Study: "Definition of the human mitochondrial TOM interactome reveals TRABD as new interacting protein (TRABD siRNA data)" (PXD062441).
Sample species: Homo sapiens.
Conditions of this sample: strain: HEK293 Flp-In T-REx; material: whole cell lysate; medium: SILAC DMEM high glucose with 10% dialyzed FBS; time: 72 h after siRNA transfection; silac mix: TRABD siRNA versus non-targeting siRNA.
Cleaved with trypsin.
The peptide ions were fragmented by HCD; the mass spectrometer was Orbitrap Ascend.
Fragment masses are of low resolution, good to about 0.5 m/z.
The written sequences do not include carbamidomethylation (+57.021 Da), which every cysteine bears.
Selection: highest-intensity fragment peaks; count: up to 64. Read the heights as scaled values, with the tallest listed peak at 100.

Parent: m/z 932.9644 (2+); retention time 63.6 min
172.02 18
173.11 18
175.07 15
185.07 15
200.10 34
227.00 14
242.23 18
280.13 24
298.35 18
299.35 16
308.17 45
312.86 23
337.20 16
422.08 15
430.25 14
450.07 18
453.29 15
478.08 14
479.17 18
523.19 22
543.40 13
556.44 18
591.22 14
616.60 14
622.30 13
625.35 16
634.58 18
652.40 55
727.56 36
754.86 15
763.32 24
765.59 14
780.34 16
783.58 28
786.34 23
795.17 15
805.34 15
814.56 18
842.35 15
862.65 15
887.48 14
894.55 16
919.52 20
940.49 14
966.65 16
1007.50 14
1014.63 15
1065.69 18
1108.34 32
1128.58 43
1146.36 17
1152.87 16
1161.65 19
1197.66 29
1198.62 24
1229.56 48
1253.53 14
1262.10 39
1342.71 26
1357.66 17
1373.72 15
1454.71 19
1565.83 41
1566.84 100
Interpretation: CFNTLTNSFQPSLLGR(+10.01)
Confidence: high, 99%
Not ruled out: none
Chemical formula: C75[13C]6H127N19[15N]4O25S; Calculated mass: 1863.9177 Da; Precursor mass error: -1.8 ppm; Share of listed intensity explained: 27%; From protein: Double-stranded RNA-specific adenosine deaminase (ADAR, P55265); Position in protein: 851-866; Taxon: Homo sapiens; Precursor neutral mass: 1863.914 Da; Stretches of unproven order: C1-F2, S8-F9, P11-L14
Assigned peaks: 185.07 y1, 242.23 y2, 280.13 a2, 308.17 b2, 337.20 y3-H2O, 422.08 b3, 523.19 b4, 652.40 y6, 763.32 y7-NH3, 780.34 y7, 1014.63 y9, 1128.58 y10, 1229.56 y11, 1342.71 y12